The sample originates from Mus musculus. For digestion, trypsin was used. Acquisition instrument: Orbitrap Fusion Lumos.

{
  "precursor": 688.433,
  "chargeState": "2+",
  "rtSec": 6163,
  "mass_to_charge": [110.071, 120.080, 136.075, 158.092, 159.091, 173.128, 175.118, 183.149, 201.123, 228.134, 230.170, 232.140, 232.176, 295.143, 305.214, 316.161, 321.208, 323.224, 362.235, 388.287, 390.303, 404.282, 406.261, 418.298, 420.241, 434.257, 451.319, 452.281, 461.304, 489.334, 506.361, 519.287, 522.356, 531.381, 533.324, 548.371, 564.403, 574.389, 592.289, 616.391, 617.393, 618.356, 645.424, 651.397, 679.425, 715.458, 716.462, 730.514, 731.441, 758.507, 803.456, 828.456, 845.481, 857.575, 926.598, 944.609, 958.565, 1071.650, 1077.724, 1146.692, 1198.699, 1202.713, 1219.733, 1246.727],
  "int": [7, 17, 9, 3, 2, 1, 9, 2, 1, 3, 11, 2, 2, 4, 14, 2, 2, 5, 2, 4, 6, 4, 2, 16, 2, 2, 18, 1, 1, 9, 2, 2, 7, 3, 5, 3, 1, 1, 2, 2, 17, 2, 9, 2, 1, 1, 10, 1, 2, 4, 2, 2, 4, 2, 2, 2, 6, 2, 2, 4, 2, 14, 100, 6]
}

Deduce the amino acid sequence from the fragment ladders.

Neutral mass 1374.851 Da (precursor m/z 688.433, 2+).

The y-ion series, read from the C-terminus, with a start of 19.018 (water plus a proton):
y1 175.118: +156.100 = R
y2 232.140: +57.022 = G
y? 519.287: +287.147 = a gap that may be M + R (this step gives no order)
y? 618.356: +99.069 = V
y? 731.441: +113.085 = L/I
y? 845.481: +114.040 = N
y? 958.565: +113.084 = L/I
From the last y ion to the whole peptide (MH+): 417.29 = L/I with the terminal +304.21

Stepping through the b ions from the N-terminus, beginning from a proton (1.007):
b1 418.298: +417.291 = L/I with the terminal +304.21
b2 531.381: +113.083 = L/I
b3 645.424: +114.043 = N
b4 758.507: +113.083 = L/I
b5 857.575: +99.068 = V
b6 944.609: +87.034 = S

Between the cleavages of b 944.609 and y 232.140, by the precursor mass: 200.12 = a gap that may be L/I + S, or T + V (this step gives no order)

Putting the steps together: (tmtpro)-LLNLVS[200.12]GR. This is not a full sequence. L = Leu or Ile.

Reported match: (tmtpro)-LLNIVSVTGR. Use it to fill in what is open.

Gap 200.12 -> VT (200.116)
Calculated mass 1374.852 Da; observed 1374.851 Da.

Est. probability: 0.99
Annotated peaks:
418.298: b1
305.214: whole tag
645.424: b3
175.118: y1
958.565: y9
390.303: a1
845.481: y8
758.507: b4
531.381: b2
158.092: y1-NH3
857.575: b5
316.161: y3-NH3
926.598: b6-H2O
828.456: y8-NH3
519.287: y5
618.356: y6
944.609: b6
731.441: y7
232.140: y2
679.425: prec-H2O 2+
730.514: a4